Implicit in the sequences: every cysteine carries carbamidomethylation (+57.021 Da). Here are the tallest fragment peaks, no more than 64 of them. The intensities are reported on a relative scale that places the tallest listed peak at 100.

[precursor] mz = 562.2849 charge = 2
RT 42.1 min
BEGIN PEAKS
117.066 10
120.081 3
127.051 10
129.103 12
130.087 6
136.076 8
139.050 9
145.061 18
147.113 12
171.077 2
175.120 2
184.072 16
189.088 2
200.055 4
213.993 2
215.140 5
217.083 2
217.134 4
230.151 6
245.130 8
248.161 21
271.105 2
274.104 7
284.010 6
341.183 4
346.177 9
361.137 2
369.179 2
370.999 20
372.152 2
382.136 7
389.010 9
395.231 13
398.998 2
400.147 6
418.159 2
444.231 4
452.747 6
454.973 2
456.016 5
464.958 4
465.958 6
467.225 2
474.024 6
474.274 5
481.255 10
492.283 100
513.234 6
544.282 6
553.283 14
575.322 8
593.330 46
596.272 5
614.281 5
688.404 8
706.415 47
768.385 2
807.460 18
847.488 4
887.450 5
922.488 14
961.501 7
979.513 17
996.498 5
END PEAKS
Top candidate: GSGN(+0.98)TLTPFTK (confidence 99%)
Bonds covered: 9 of 10
Source protein: Macrophage scavenger receptor types I and II (MSR1, P21757)
Position in protein: 339-349
Measured neutral mass: 1122.555 Da
Peak assignments:
ion	m/z
a2	117.07
imm(F)	120.08
b2-H2O	127.05
y1-H2O	129.10
y1-NH3	130.09
b2	145.06
y1	147.11
b3-H2O	184.07
internal N(+0.98)T-CO	189.09
internal TL	215.14
internal N(+0.98)T	217.08
internal PF-CO	217.13
y2-H2O	230.15
internal PF	245.13
y2	248.16
internal GN(+0.98)T	274.10
internal TPF	346.18
internal SGN(+0.98)T	361.14
y3	395.23
b5-H2O	400.15
b5	418.16
y8-H2O^2	452.75
y4-H2O	474.27
y9-H2O^2	481.26
y4	492.28
b6-H2O	513.23
precursor-H2O^2	553.28
y5-H2O	575.32
y5	593.33
b7-H2O	614.28
y6-H2O	688.40
y6	706.42
y7	807.46
y8	922.49
y9-H2O	961.50
y9	979.51

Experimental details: Origin (species): Homo sapiens. The proteins were cleaved with trypsin. Peptide fragmentation: HCD.